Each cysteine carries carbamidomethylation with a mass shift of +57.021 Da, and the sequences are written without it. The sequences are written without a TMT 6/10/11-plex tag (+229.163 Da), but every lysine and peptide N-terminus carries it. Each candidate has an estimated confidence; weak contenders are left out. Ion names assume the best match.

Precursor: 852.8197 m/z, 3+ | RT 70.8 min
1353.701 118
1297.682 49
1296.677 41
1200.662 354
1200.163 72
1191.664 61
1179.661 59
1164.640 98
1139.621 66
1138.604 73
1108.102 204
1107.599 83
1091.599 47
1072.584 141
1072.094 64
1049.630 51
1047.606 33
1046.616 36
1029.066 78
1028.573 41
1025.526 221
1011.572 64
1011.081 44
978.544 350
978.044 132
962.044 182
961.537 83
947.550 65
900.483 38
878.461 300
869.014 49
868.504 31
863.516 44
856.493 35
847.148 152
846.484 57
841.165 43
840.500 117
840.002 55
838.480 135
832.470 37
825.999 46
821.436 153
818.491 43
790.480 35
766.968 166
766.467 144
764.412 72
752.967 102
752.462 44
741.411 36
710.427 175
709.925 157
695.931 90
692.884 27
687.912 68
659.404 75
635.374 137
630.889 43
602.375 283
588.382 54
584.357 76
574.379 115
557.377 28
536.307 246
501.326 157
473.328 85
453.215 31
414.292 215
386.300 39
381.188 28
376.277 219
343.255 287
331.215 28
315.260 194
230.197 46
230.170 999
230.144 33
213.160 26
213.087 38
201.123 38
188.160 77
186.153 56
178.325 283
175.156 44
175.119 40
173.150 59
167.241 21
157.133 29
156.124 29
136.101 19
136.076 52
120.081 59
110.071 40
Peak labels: 376.277 y1 +K | 536.307 y2 +C | 635.374 y3 +V | 764.412 y4 +E | 821.436 y5 +G | 878.461 y6 +G | 1025.526 y7 +F | 1138.604 y8 +L | 1296.677 y10 +GT | 1353.701 y11 +G | 978.044 y14++ +PFK | 1028.573 y15++ +T | 1072.094 y16++ +S | 1107.599 y17++ +A | 343.255 b1 +L | 414.292 b2 +A | 501.326 b3 +S | 602.375 b4 +T | 846.484 b6 +PF | 630.889 b8++ +KG | 659.404 b9++ +G | 709.925 b10++ +T | 766.467 b11++ +L | 840.002 b12++ +F | 868.504 b13++ +G | 961.537 b15++ +GE | 1011.081 b16++ +V | 584.357 b4-H2O | 315.260 a1 | 386.300 a2 | 473.328 a3 | 574.379 a4 | 847.148 p-NH3+++ | 120.081 F immonium | 230.170 intact tag | 710.427 b10++ isotope | 766.968 b11++ isotope | 962.044 b15++ isotope | 1029.066 y15++ isotope | 1108.102 y17++ isotope | 1297.682 y10 isotope
Ranked matches: {"LASTPFKGGTLFGGEVCK": 0.99}
Modifications: only the fixed ones
Molecular formula: C108[13C]12H193N24[15N]3O31S
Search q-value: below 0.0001
Stretches of unproven order: P5-F6

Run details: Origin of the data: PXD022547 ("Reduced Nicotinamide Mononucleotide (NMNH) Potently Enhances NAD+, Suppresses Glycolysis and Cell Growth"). Sampled organism(s): Homo sapiens. Experimental condition: material: cultured cells. The protease here was trypsin. How were the spectra acquired? On Orbitrap Fusion Lumos, using HCD.